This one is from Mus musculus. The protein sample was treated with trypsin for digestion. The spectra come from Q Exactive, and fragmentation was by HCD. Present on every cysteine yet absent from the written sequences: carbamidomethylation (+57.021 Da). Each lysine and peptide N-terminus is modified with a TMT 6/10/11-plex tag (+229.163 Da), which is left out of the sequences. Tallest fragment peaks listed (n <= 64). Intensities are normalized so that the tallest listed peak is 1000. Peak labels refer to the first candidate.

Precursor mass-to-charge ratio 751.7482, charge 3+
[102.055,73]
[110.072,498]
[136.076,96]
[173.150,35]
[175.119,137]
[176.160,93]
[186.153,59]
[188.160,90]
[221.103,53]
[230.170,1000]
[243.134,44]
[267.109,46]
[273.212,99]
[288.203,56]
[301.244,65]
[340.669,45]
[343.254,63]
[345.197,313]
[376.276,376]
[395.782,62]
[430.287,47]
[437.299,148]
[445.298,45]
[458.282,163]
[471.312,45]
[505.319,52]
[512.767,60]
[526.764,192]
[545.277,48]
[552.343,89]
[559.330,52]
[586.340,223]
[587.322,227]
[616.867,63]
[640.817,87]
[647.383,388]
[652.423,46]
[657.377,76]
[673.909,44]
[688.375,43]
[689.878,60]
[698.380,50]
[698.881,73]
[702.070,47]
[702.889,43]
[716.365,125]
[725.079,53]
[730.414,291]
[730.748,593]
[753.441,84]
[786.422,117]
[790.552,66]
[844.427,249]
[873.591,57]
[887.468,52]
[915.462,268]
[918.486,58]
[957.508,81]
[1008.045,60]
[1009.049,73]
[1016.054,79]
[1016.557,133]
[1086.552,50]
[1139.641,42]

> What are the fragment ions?
y1 +K 376.276; y3 +GK 790.552; y3++ 395.782; b1 +D 345.197; b2 +L 458.282; b3 +E 587.322; b4 +E 716.365; b5 +Q 844.427; b6 +I 957.508; b7 +E 1086.552; y4-CH4SO 873.591; a2 430.287; a3 559.330; a4 688.375; p-CH4SO+++ 730.414; imm. E 102.055; whole tag 230.170; p-CH4SO+++ isotope 730.748

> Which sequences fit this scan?
DLEEQIETEM(ox)GKK (very high)

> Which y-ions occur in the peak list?
y1 and y3.

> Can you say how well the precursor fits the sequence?
With a calculated m/z of 751.7466, the error comes to +2.2 ppm.